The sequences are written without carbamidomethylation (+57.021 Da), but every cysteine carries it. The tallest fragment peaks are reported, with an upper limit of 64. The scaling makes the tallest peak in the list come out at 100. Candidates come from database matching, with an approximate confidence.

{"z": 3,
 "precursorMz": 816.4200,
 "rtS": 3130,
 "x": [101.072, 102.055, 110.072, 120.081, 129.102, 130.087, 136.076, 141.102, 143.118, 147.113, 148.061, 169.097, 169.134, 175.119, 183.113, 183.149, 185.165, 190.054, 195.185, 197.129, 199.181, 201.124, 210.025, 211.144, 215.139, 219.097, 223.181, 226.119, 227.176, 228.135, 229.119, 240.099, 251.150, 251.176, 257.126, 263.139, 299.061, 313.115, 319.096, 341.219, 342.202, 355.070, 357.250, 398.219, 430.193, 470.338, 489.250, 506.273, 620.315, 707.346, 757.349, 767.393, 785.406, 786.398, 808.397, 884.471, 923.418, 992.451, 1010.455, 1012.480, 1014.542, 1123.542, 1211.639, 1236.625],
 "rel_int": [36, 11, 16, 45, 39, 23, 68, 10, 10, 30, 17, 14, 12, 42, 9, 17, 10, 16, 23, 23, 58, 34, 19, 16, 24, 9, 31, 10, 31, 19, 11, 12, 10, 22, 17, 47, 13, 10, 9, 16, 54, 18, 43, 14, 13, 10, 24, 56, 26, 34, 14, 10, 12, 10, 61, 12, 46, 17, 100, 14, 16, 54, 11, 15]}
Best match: ILDIN(deam)SQVQQALLSDTSNPAYR
Certainty: about even
Competing matches: ILDINSQ(deam)VQQALLSDTSNPAYR [less likely]
The fragments leave the site open.
Taxon: Homo sapiens
Peaks accounted for for the leading candidate:
  1010.455 y9
  136.076 Y immonium
  808.397 y7
  199.181 a2
  506.273 y4
  342.202 b3
  1123.542 y10
  923.418 y8
  175.119 y1
  101.072 Q immonium
  707.346 y6
  201.124 int. LS
  227.176 b2
  620.315 y5
  489.250 y4-NH3
  228.135 int. QV
  992.451 y9-H2O
  257.126 int. QQ
  1236.625 y11
  169.097 int. PA
  430.193 int. N(deam)SQV
  785.406 b7
  884.471 b8
  1211.639 b11
  229.119 int. LD
  767.393 b7-H2O
  141.102 int. PA-CO
  183.113 int. LS-H2O

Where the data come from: Origin (species): Homo sapiens. Part of the Human Proteome Project chromosome-centric effort to find missing proteins in ejaculated human spermatozoa. Sperm proteins were fractionated and analysed by shotgun LC-MS/MS, with candidate missing proteins validated by targeted LC-SRM and antibody-based methods. Recorded for this sample: material: ejaculated spermatozoa. Digestion protease: trypsin. Precursors were fragmented using HCD.